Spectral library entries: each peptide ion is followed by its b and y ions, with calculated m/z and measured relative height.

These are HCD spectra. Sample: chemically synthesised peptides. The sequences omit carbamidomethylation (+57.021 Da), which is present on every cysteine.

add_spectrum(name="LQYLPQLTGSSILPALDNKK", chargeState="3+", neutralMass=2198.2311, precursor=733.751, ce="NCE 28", peakList={147.113: (0.013, "y1"), 242.150: (0.427, "b2"), 389.251: (0.038, "y3"), 393.229: (0.109, "y7^2"), 405.213: (0.336, "b3"), 449.771: (0.043, "y8^2"), 504.278: (0.016, "y4"), 518.297: (0.080, "b4"), 615.350: (0.010, "b5"), 617.362: (0.035, "y5"), 672.380: (0.038, "y13^2"), 688.399: (0.012, "y6"), 728.922: (0.040, "y14^2"), 743.409: (0.013, "b6"), 785.452: (0.442, "y7"), 792.951: (0.035, "y15^2"), 841.478: (1.000, "y16^2"), 898.020: (0.164, "y17^2"), 898.536: (0.272, "y8"), 979.552: (0.313, "y18^2"), 1011.620: (0.045, "y9"), 1043.581: (0.017, "y19^2"), 1098.652: (0.017, "y10"), 1185.684: (0.015, "y11"), 1188.626: (0.014, "b11"), 1242.705: (0.071, "y12"), 1343.753: (0.064, "y13"), 1456.837: (0.013, "y14")})

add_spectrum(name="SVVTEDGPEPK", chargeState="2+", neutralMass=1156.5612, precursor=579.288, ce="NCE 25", peakList={147.113: (0.012, "y1"), 187.108: (0.970, "b2"), 244.166: (0.227, "y2"), 286.176: (0.298, "b3"), 373.208: (0.006, "y3"), 386.180: (0.008, "y7^2"), 387.224: (0.087, "b4"), 436.703: (0.058, "y8^2"), 470.261: (0.047, "y4"), 486.238: (0.448, "y9^2"), 516.266: (0.018, "b5"), 527.282: (0.209, "y5"), 535.772: (0.014, "y10^2"), 631.293: (0.021, "b6"), 642.309: (0.230, "y6"), 688.315: (0.012, "b7"), 771.352: (0.343, "y7"), 785.368: (0.002, "b8"), 872.400: (1.000, "y8"), 914.410: (0.034, "b9"), 971.468: (0.958, "y9"), 1011.463: (0.002, "b10"), 1070.536: (0.002, "y10")})

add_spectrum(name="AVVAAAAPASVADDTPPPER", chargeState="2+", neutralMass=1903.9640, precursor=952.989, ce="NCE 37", peakList={171.113: (0.509, "b2"), 175.119: (0.246, "y1"), 270.181: (0.529, "b3"), 341.218: (0.318, "b4"), 401.214: (0.074, "y3"), 412.255: (0.365, "b5"), 483.293: (0.278, "b6"), 498.267: (0.152, "y4"), 554.330: (0.027, "b7"), 595.320: (0.690, "y5"), 696.367: (0.789, "y6"), 811.394: (0.375, "y7"), 926.421: (0.096, "y8"), 997.458: (0.177, "y9"), 1096.527: (0.115, "y10"), 1183.559: (0.106, "y11"), 1254.596: (0.040, "y12"), 1351.649: (1.000, "y13"), 1422.686: (0.209, "y14"), 1493.723: (0.148, "y15"), 1564.760: (0.085, "y16")})

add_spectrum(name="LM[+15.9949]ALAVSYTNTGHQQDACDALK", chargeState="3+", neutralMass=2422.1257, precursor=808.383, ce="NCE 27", peakList={147.113: (0.165, "y1"), 260.197: (0.096, "y2"), 261.127: (0.705, "b2"), 331.234: (0.135, "y3"), 332.164: (1.000, "b3"), 445.248: (0.167, "b4"), 446.261: (0.084, "y4"), 516.285: (0.133, "b5"), 593.269: (0.070, "y10^2"), 606.292: (0.039, "y5"), 615.353: (0.049, "b6"), 621.780: (0.052, "y11^2"), 672.304: (0.064, "y12^2"), 677.329: (0.168, "y6"), 729.326: (0.067, "y13^2"), 779.849: (0.205, "y14^2"), 792.356: (0.086, "y7"), 861.381: (0.240, "y15^2"), 904.897: (0.845, "y16^2"), 920.414: (0.072, "y8"), 954.431: (0.800, "y17^2"), 989.950: (0.886, "y18^2"), 1046.492: (0.351, "y19^2"), 1048.473: (0.141, "y9"), 1082.010: (0.746, "y20^2"), 1185.532: (0.053, "y10"), 1242.553: (0.099, "y11"), 1343.601: (0.059, "y12")})

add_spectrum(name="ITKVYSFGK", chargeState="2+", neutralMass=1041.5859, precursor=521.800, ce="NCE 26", peakList={147.113: (0.071, "y1"), 204.134: (0.116, "y2"), 215.139: (0.325, "b2"), 343.234: (0.088, "b3"), 351.203: (0.063, "y3"), 414.734: (0.974, "y7^2"), 438.235: (0.146, "y4"), 442.302: (0.187, "b4"), 465.258: (1.000, "y8^2"), 601.298: (0.548, "y5"), 605.366: (0.037, "b5"), 692.398: (0.016, "b6"), 700.366: (0.789, "y6"), 828.461: (0.821, "y7"), 839.466: (0.033, "b7"), 896.488: (0.030, "b8"), 929.509: (0.393, "y8")})

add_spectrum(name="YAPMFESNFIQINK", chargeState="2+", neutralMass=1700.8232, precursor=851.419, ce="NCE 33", peakList={147.113: (0.230, "y1"), 235.108: (0.302, "b2"), 261.156: (0.946, "y2"), 332.160: (0.170, "b3"), 374.240: (0.446, "y3"), 502.298: (0.592, "y4"), 615.382: (0.323, "y5"), 734.369: (0.449, "y12^2"), 762.451: (0.212, "y6"), 769.887: (0.027, "y13^2"), 876.494: (0.220, "y7"), 963.526: (0.561, "y8"), 1092.568: (0.550, "y9"), 1239.637: (1.000, "y10"), 1370.677: (0.295, "y11"), 1467.730: (0.177, "y12")})

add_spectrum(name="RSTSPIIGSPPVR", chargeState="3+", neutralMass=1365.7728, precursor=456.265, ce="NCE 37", peakList={175.119: (0.172, "y1"), 186.124: (0.010, "y3^2"), 216.614: (0.009, "b4^2"), 234.650: (0.145, "y4^2"), 244.140: (0.009, "b2"), 265.140: (0.057, "b5^2"), 274.187: (0.017, "y2"), 278.166: (0.005, "y5^2"), 321.682: (0.004, "b6^2"), 345.188: (0.031, "b3"), 371.240: (0.232, "y3"), 378.224: (0.003, "b7^2"), 406.735: (0.004, "b8^2"), 432.220: (1.000, "b4"), 468.287: (0.445, "y9^2"), 468.293: (0.445, "y4"), 529.273: (0.065, "b5"), 547.304: (0.002, "b11^2"), 555.325: (0.157, "y5"), 612.346: (0.856, "y6"), 642.357: (0.675, "b6"), 725.430: (0.284, "y7"), 755.441: (0.015, "b7"), 812.462: (0.029, "b8"), 899.495: (0.004, "b9")})

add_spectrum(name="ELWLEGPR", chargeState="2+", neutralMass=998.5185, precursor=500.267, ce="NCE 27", peakList={175.119: (0.021, "y1"), 243.134: (0.229, "b2"), 272.172: (0.165, "y2"), 286.164: (0.028, "y5^2"), 329.193: (0.791, "y3"), 379.203: (0.260, "y6^2"), 429.213: (0.153, "b3"), 435.745: (0.024, "y7^2"), 458.236: (1.000, "y4"), 542.297: (0.026, "b4"), 571.320: (0.896, "y5"), 671.340: (0.009, "b5"), 757.399: (0.899, "y6"), 870.483: (0.018, "y7")})

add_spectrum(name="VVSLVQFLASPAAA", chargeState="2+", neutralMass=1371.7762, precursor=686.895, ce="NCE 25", peakList={161.092: (0.458, "y2"), 199.144: (0.293, "b2"), 286.176: (0.115, "b3"), 329.182: (1.000, "y4"), 399.260: (0.267, "b4"), 416.214: (0.595, "y5"), 487.251: (0.104, "y6"), 498.329: (0.176, "b5"), 600.335: (0.361, "y7"), 626.387: (0.159, "b6"), 773.456: (0.218, "b7"), 957.577: (0.261, "b9"), 1044.609: (0.239, "b10")})

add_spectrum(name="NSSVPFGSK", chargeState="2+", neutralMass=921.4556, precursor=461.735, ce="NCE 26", peakList={147.113: (0.020, "y1"), 202.082: (0.238, "b2"), 234.145: (0.015, "y2"), 268.147: (0.086, "y5^2"), 289.114: (0.031, "b3"), 291.166: (0.053, "y3"), 317.682: (0.016, "y6^2"), 388.183: (0.007, "b4"), 404.714: (0.004, "y8^2"), 438.235: (0.038, "y4"), 535.287: (1.000, "y5"), 634.356: (0.216, "y6"), 721.388: (0.503, "y7"), 808.420: (0.134, "y8")})

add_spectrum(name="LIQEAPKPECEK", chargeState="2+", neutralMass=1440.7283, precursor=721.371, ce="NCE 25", peakList={147.113: (0.067, "y1"), 227.175: (0.131, "b2"), 276.155: (0.029, "y2"), 355.234: (0.192, "b3"), 436.186: (0.071, "y3"), 444.218: (0.014, "y7^2"), 479.737: (0.036, "y8^2"), 484.277: (0.203, "b4"), 544.258: (0.033, "y9^2"), 555.314: (0.313, "b5"), 608.287: (0.835, "y10^2"), 662.281: (0.307, "y5"), 664.829: (0.161, "y11^2"), 780.461: (0.023, "b7"), 790.376: (0.033, "y6"), 887.429: (1.000, "y7"), 958.466: (0.294, "y8"), 1006.557: (0.035, "b9"), 1087.509: (0.242, "y9"), 1166.587: (0.023, "b10"), 1215.567: (0.171, "y10"), 1295.630: (0.084, "b11")})